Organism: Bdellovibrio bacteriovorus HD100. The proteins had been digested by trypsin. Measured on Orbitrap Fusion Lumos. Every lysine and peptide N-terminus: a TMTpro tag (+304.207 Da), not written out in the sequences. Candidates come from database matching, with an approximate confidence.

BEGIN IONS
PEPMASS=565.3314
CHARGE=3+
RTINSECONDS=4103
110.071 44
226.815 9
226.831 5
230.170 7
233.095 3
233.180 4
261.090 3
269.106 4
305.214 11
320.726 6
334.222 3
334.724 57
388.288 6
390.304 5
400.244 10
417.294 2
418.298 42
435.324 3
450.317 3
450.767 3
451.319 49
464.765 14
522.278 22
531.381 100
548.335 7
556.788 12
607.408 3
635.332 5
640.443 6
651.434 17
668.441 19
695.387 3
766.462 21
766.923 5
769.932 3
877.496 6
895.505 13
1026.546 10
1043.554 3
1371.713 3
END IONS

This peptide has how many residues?
It contains 9 residues.

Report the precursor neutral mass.
1692.972 Da, which is the difference m/z − 1.00728 multiplied by 3.

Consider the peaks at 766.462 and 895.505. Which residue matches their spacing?
Taking the difference yields 129.043, in agreement with glutamate (E), residue mass 129.043.

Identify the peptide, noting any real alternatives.
LLHMEDSLK 0.99

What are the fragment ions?
110.07 [immonium H]; 233.10 [int(ME-CO)]; 261.09 [int(ME)]; 269.11 [int(HM)]; 305.21 [intact tag]; 334.72 [b_3++]; 390.30 [a_1]; 400.24 [b_4++]; 418.30 [b_1]; 451.32 [y_1]; 464.77 [b_5++]; 522.28 [b_6++]; 531.38 [b_2]; 556.79 [b_7-H2O++]; 640.44 [a_3]; 651.43 [y_3]; 668.44 [b_3]; 766.46 [y_4]; 877.50 [y_5-H2O]; 895.51 [y_5]; 1026.55 [y_6]; 1043.55 [b_6]

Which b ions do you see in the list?
b1, b2, b3, b4, b5 and b6.

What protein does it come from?
Chaperone protein ClpB (clpB, Q6MIV0), residues 561 to 569.